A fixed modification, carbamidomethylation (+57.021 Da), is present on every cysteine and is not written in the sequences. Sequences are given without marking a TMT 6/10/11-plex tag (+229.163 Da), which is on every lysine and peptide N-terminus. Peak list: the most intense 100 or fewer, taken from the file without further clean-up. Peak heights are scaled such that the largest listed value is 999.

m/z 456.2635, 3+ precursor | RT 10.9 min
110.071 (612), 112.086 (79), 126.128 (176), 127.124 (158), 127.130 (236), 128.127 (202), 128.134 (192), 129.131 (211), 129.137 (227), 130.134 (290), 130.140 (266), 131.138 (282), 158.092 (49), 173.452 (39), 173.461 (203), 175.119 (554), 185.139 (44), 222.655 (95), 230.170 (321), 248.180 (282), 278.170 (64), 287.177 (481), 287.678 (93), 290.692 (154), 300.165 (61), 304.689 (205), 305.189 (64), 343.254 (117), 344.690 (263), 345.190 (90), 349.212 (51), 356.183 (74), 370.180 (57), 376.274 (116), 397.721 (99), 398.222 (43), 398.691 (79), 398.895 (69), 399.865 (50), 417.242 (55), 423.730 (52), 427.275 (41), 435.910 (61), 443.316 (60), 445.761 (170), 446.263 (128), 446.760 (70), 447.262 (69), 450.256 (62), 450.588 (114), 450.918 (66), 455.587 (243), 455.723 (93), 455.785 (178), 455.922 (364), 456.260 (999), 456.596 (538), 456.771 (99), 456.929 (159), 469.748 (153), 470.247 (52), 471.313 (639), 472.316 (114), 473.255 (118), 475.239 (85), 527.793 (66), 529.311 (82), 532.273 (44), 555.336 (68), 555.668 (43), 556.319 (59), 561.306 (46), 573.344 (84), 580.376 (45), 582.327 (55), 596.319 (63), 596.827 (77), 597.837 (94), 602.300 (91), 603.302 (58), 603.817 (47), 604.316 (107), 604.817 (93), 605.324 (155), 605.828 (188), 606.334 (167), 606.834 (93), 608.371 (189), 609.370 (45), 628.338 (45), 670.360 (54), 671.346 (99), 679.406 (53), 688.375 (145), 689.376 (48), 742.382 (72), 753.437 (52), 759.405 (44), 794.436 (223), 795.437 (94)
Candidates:
1. LQHAN[Deamidated]ELRR - secure
Elemental formula: C55[13C]4H100N19[15N]O17
Monoisotopic mass: 1365.7680 Da
Precursor mass error: +0.5 ppm
Matched intensity: 66%
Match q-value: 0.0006
From protein: Cilia- and flagella-associated protein 45 (CFAP45, Q9UL16)
Protein positions: 472-480
Measured neutral mass: 1365.769 Da
Fragment matches: imm H (110.071) | imm R-NH3 (112.086) | reporter (126.128) | reporter (127.124) | reporter (127.130) | reporter (128.127) | reporter (128.134) | reporter (129.131) | reporter (129.137) | reporter (130.134) | reporter (130.140) | reporter (131.138) | y1-NH3 (158.092) | y1 (175.119) | y3++ (222.655) | cleaved tag (230.170) | y4-H2O++ (278.170) | y4++ (287.177) | y4++ isotope (287.678) | b3++ (304.689) | b3++ isotope (305.189) | b1 (343.254) | y5++ (344.690) | y5++ isotope (345.190) | b5++ (397.721) | b5++ isotope (398.222) | y3-NH3 (427.275) | a2 (443.316) | prec-H2O+++ (450.256) | prec-NH3+++ (450.588) | prec-NH3+++ isotope (450.918) | prec+++ (456.260) | prec+++ isotope (456.596) | prec+++ 2nd isotope (456.929) | b2 (471.313) | b2 isotope (472.316) | y4-H2O (555.336) | y4-NH3 (556.319) | y4 (573.344) | a3 (580.376) | b3 (608.371) | b3 isotope (609.370) | y5-H2O (670.360) | y5-NH3 (671.346) | b4 (679.406) | y5 (688.375) | y5 isotope (689.376) | y6-NH3 (742.382) | y6 (759.405) | b5 (794.436) | b5 isotope (795.437)

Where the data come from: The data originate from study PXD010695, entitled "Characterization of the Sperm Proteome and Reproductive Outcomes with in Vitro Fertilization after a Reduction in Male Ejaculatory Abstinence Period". Species sampled: Homo sapiens. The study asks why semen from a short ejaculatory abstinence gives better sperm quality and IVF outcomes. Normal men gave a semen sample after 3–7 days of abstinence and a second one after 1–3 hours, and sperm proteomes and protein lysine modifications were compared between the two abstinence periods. Sample conditions: material: sperm from semen; clinical group: normal. The peptides come from proteins digested with trypsin. Tandem mass spectra were obtained on Orbitrap Fusion by means of HCD fragmentation.